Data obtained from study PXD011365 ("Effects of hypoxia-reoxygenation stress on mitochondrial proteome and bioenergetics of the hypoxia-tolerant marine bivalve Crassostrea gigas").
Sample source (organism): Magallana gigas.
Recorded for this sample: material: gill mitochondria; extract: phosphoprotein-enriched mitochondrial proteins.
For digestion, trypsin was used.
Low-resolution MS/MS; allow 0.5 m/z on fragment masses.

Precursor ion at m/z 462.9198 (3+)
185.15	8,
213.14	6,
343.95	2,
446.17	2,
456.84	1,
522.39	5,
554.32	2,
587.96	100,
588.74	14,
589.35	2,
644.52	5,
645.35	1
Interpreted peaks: 185.15 (a2); 213.14 (b2); 522.39 (y9²⁺); 587.96 (y10²⁺); 644.52 (y11²⁺)
Candidates: {"VIMLEDLAAHFK": 0.90}
Modified residues: none
Chemical formula: C64H103N15O17S
Calculated mass: 1385.7377 Da
Error: -0.1 ppm
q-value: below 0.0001